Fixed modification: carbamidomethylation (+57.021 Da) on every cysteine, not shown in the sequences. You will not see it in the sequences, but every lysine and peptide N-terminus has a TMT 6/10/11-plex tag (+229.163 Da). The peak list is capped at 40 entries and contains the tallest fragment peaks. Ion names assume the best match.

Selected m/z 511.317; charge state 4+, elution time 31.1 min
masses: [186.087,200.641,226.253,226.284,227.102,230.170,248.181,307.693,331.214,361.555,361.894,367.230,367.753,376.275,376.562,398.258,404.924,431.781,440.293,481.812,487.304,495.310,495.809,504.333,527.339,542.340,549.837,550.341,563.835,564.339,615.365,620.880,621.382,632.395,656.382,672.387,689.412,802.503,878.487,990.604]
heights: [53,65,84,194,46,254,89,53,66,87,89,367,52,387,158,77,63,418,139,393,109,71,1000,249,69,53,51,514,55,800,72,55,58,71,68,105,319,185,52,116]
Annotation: 376.275 = y1; 504.333 = y2; 632.395 = y3; 689.412 = y4; 802.503 = y5; 367.753 = b2++; 431.781 = b3++; 990.604 = b4; 495.809 = b4++; 564.339 = b5++; 376.562 = b5+++; 620.880 = b6++; 487.304 = y2-NH3; 615.365 = y3-NH3; 672.387 = y4-NH3; 186.087 = int(GQ); 230.170 = intact tag; 621.382 = b6++ isotope
Best candidate: KFQQHILGQQK
Assignment confidence: secure
Modifications: only the fixed ones
Formula: C85[13C]12H159N22[15N]3O22
Monoisotopic mass: 2041.2405 Da
Cleavages seen: 9 of 10
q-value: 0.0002
Order taken from the database: K1-F2

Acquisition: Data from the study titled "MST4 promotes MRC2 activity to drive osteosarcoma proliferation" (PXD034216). Species of origin: Homo sapiens. Sample conditions: strain: SaOS-2; material: osteosarcoma cells; tmt mix: MST4 overexpression and empty vector control, three replicates each. Proteolytic enzyme: trypsin. Instrument: Orbitrap Fusion, HCD.